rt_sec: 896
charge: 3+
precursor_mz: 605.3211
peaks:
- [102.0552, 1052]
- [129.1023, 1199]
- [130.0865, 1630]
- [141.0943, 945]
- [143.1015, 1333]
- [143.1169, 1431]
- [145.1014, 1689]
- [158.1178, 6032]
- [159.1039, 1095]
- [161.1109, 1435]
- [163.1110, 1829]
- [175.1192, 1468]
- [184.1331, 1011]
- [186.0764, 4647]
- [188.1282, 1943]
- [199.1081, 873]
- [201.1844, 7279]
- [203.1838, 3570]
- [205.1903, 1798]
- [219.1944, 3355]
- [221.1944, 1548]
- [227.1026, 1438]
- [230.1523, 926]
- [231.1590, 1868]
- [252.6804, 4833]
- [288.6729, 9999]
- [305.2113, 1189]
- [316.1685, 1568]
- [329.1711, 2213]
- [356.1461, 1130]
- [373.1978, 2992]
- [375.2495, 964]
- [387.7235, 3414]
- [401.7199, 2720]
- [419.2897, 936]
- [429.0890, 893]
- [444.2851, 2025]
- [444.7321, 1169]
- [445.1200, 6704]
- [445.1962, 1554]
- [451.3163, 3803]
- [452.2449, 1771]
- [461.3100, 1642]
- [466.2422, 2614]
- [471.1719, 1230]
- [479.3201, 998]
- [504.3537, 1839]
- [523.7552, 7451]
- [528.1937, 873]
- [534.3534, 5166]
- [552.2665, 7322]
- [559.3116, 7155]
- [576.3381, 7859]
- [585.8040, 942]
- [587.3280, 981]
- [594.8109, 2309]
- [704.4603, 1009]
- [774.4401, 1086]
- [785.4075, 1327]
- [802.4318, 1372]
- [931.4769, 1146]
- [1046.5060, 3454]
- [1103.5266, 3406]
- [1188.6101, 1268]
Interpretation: [+304.2054]-RDPEEDGIM[+15.9949]K[+304.2054], 0.99
Modified residues: an iTRAQ 8-plex tag on the N-terminus, oxidation on M9 and an iTRAQ 8-plex tag on K10 | Chemical formula: C62[13C]14H128N20[15N]2O26S | Precursor mass error: -4.8 ppm | Share of listed intensity explained: 46% | Neutral mass: 1812.941 Da
Marked peaks:
451.3163,y1
461.3100,b1
231.1590,b1^2+
576.3381,b2
288.6729,b2^2+
802.4318,b4
401.7199,b4^2+
931.4769,b5
466.2422,b5^2+
1046.5060,b6
523.7552,b6^2+
1103.5266,b7
552.2665,b7^2+
534.3534,y2-64
704.4603,y4-64
559.3116,b2-17
785.4075,b4-17
774.4401,a4
356.1461,int PEE
471.1719,int DPEE
528.1937,int PEEDG
102.0552,E immonium
305.2113,tag ion

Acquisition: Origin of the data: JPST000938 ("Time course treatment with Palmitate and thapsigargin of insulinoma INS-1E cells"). The analysed material came from Rattus rattus. Sample details: material: INS-1E insulinoma cells; strain: INS-1E. Peptides were produced with trypsin as the protease. Instrument and fragmentation method: LTQ Orbitrap Velos, HCD.